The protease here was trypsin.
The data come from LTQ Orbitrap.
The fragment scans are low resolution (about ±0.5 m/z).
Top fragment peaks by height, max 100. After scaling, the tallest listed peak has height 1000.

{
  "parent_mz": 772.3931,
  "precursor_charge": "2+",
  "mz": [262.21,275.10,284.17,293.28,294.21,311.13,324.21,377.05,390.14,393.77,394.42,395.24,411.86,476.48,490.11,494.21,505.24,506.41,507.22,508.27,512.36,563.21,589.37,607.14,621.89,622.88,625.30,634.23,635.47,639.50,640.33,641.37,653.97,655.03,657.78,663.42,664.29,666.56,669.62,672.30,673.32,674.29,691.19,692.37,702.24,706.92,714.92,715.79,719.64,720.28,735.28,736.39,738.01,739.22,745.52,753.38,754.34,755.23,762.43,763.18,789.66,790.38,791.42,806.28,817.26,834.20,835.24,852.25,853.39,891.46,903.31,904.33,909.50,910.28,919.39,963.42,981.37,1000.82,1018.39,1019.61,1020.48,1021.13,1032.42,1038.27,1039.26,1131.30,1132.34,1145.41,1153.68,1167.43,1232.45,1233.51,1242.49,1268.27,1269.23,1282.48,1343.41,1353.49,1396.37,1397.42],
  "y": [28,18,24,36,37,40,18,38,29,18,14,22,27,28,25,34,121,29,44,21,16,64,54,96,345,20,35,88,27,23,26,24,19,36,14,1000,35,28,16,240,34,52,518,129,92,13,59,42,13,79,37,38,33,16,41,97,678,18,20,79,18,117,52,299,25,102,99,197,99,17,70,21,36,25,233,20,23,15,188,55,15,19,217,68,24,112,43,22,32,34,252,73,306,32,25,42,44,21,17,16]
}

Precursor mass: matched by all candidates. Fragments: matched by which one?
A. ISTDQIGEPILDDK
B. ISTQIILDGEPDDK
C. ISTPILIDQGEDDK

Option: C; peptide: ISTPILIDQGEDDK. Compare the matched b and y ions: 11 for A, 10 for B and 23 for C.

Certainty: 0.99
Matched peaks: 262.21 -> y(2)+, 284.17 -> b(3)-H2O+, 377.05 -> y(3)+, 494.21 -> b(5)-H2O+, 563.21 -> y(5)+, 621.89 -> y(11)++, 625.30 -> b(6)+, 663.42 -> y(12)-H2O++, 672.30 -> y(12)++, 674.29 -> y(6)-NH3+, 691.19 -> y(6)+, 692.37 -> y(6)+ iso1, 806.28 -> y(7)+, 919.39 -> y(8)+, 963.42 -> b(9)-H2O+, 1032.42 -> y(9)+, 1145.41 -> y(10)+, 1242.49 -> y(11)+